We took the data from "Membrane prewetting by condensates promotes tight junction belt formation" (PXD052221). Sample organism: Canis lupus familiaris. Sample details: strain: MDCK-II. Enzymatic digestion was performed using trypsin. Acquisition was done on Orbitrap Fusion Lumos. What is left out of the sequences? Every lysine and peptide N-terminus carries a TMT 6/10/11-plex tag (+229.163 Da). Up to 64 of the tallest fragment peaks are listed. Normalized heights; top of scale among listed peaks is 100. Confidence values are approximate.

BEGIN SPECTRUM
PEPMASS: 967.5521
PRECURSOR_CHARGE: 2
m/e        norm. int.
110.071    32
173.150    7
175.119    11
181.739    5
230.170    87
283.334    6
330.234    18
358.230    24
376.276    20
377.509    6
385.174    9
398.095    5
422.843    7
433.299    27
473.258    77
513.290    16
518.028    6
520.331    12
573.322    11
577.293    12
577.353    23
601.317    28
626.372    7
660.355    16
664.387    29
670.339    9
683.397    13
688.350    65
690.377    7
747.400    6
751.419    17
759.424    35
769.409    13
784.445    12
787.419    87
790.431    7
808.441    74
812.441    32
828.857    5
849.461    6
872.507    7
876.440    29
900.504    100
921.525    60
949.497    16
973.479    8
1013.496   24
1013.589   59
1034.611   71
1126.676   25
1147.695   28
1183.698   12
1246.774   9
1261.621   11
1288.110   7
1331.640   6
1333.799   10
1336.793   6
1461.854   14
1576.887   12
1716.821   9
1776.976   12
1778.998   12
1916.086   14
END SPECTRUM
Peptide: QDQSVILLGSSGSGK 99%
PTMs: only the fixed ones
Mass error: +0.5 ppm
Intensity explained: 75%
Bonds covered: 14 of 14
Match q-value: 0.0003
Taxon: Canis lupus
Identified fragments:
376.276: y1
433.299: y2
520.331: y3
577.353: y4
664.387: y5
751.419: y6
808.441: y7
921.525: y8
1034.611: y9
1147.695: y10
1246.774: y11
1333.799: y12
1461.854: y13
1576.887: y14
358.230: b1
473.258: b2
601.317: b3
688.350: b4
787.419: b5
900.504: b6
1013.589: b7
1126.676: b8
1183.698: b9
790.431: y7-H2O
670.339: b4-H2O
769.409: b5-H2O
330.234: a1
573.322: a3
660.355: a4
759.424: a5
872.507: a6
230.170: tag ion